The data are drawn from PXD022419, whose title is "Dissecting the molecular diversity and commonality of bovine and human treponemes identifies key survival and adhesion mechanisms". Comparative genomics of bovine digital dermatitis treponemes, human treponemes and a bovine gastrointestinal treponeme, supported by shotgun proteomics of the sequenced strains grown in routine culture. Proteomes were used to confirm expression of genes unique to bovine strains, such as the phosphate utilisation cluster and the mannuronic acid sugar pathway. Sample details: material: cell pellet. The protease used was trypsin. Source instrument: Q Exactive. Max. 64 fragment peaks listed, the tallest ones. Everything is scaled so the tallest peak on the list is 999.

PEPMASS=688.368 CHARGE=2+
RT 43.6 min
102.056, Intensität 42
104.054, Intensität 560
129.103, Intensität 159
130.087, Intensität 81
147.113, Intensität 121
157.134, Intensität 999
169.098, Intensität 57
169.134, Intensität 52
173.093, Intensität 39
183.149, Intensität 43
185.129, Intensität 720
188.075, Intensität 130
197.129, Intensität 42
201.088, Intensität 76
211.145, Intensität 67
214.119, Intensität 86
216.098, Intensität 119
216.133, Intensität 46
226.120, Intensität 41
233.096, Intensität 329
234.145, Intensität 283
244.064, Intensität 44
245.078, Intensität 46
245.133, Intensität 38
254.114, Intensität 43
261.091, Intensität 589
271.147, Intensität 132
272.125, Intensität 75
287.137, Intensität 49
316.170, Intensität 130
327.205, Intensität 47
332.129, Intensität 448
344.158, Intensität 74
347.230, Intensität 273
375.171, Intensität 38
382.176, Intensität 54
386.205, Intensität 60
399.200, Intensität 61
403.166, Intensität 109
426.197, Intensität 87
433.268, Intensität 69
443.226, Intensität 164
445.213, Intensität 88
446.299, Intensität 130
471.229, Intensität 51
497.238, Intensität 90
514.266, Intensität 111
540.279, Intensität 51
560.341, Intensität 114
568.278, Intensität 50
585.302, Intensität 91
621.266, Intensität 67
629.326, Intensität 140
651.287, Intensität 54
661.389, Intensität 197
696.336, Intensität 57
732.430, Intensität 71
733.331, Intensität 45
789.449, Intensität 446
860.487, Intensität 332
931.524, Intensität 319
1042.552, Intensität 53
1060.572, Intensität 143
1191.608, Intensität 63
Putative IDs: {"AIMEAAGATNVLSK": 0.99}
Mods: none; Chemical formula: C58H102N16O20S; Calculated mass: 1374.7177 Da; Matched intensity: 80%; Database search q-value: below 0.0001; Source protein: Small ribosomal subunit protein uS5 (rpsE, A0AAE6M9H1); Location: 119-132; Observed mass: 1374.721 Da; Residues whose order the peaks leave open: A1-I2
Fragment annotation: 102.06 = imm. E, 104.05 = imm. M, 129.10 = y1-H2O, 130.09 = y1-NH3, 147.11 = y1, 157.13 = a2, 173.09 = int. AT, 185.13 = b2, 201.09 = int. EA, 214.12 = int. NV, 216.10 = int. TN, 216.13 = y2-H2O, 233.10 = int. ME-CO, 234.15 = y2, 245.13 = int. IM, 254.11 = int. EAA-H2O, 261.09 = int. ME, 272.13 = int. EAA, 287.14 = int. ATN, 316.17 = b3, 327.21 = int. NVL, 332.13 = int. MEA, 344.16 = int. GATN, 347.23 = y3, 386.21 = int. ATNV, 403.17 = int. MEAA, 445.21 = b4, 446.30 = y4, 560.34 = y5, 661.39 = y6, 732.43 = y7, 789.45 = y8, 860.49 = y9, 931.52 = y10, 1042.55 = y11-H2O, 1060.57 = y11, 1191.61 = y12